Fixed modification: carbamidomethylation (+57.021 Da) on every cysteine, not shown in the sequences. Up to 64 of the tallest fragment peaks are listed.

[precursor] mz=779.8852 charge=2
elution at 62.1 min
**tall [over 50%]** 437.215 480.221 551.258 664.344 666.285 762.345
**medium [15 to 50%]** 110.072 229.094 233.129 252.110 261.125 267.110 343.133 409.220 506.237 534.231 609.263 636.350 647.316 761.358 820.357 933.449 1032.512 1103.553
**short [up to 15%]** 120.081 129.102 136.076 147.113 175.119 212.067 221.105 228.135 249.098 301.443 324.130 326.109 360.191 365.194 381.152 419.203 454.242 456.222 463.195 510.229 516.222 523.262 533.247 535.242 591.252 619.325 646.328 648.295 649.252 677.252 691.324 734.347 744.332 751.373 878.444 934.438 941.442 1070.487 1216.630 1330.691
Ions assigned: 175.119 [y1 +R]; 691.324 [y5]; 820.357 [y6 +E]; 933.449 [y7 +L]; 1032.512 [y8 +V]; 1103.553 [y9 +A]; 1216.630 [y10 +L]; 1330.691 [y11 +N]; 229.094 [b2 +NN]; 343.133 [b3 +N]; 456.222 [b4 +L]; 212.067 [b2-NH3]; 326.109 [b3-NH3]; 510.229 [b5-NH3]
Sequence: NNNLAVLECLQDR (confident)
Modified residues: only the fixed ones
Formula: C63H107N21O23S
Protein match: Golgi apparatus protein 1 (glg1a, A0A8M1PU45)
Order not shown by the fragments: C9-D12

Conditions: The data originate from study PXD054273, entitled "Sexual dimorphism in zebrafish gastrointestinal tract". The biological source of the sample is Danio rerio. The sample: material: gastrointestinal tract. Protein cleavage by trypsin. Measured on Q Exactive HF (HCD).